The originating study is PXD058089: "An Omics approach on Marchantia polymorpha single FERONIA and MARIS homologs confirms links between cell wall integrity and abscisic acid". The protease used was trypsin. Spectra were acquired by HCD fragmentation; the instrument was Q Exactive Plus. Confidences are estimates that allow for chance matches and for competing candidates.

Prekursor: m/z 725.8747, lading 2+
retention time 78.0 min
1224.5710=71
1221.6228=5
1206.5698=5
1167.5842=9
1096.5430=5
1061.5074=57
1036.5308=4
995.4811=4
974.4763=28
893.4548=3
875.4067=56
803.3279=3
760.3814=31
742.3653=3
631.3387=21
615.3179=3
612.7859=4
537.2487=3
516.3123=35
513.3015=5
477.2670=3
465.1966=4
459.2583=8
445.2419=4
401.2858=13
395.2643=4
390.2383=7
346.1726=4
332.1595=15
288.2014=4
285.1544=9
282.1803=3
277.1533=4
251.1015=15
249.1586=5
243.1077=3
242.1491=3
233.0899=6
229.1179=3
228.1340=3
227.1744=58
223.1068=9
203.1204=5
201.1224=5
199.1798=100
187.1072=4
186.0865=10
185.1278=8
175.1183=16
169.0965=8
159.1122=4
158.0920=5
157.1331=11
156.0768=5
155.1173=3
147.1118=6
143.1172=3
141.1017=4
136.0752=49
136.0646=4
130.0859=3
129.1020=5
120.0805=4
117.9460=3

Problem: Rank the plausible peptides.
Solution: LIYSVDEN[+0.9840]DLIR
Confidence: 99%

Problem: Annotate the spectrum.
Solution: 175.1183 (y1) | 288.2014 (y2) | 401.2858 (y3) | 516.3123 (y4) | 631.3387 (y5) | 760.3814 (y6) | 875.4067 (y7) | 974.4763 (y8) | 1061.5074 (y9) | 1224.5710 (y10) | 612.7859 (y10 2+) | 227.1744 (b2) | 390.2383 (b3) | 477.2670 (b4) | 158.0920 (y1-NH3) | 742.3653 (y6-H2O) | 1206.5698 (y10-H2O) | 459.2583 (b4-H2O) | 199.1798 (a2) | 159.1122 (int(SV-CO)) | 169.0965 (int(SV-H2O)) | 187.1072 (int(SV)) | 201.1224 (int(DL-CO)) | 223.1068 (int(YS-CO)) | 229.1179 (int(DL)) | 233.0899 (int(YS-H2O)) | 249.1586 (int(IY-CO)) | 251.1015 (int(YS)) | 277.1533 (int(IY)) | 465.1966 (int(YSVD)) | 136.0752 (immonium Y)

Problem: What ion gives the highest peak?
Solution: That peak, m/z 199.1798, is a2: the first 2 residues (LI), charge 1+, minus CO.

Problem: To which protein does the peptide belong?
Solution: mitochondrial processing peptidase (AXG93_3873s1270, A0A176VI01), residues 391 to 402.

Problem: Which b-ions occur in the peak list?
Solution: b2, b3 and b4.

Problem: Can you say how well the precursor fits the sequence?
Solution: Taking 725.8748 as the calculated m/z, the error equals -0.2 ppm.